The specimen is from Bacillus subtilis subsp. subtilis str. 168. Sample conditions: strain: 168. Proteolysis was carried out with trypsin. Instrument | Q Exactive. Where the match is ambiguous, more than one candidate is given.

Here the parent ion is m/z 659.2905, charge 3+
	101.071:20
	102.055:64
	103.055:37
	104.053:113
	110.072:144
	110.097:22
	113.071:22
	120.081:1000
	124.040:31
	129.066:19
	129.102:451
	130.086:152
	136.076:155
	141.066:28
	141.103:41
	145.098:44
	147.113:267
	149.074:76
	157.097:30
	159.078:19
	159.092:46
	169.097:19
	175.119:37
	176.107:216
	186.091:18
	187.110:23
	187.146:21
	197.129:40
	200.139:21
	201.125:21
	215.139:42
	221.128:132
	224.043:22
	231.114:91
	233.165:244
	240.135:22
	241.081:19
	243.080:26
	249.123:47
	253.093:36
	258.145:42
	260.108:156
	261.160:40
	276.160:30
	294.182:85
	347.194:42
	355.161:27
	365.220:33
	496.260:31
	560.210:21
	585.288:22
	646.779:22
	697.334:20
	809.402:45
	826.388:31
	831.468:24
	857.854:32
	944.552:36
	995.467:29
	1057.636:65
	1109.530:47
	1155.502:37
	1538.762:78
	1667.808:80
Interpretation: KEDQKNEQNQEDNNDK [60%]; else other [40%]
Peak labels:
m/z 101.071: Imm-Q
m/z 102.055: Imm-E
m/z 129.102: y1-H2O+
m/z 130.086: y1-NH3+
m/z 147.113: y1+
m/z 240.135: b2-H2O+
m/z 258.145: b2+
m/z 355.161: b3-H2O+
m/z 857.854: b14++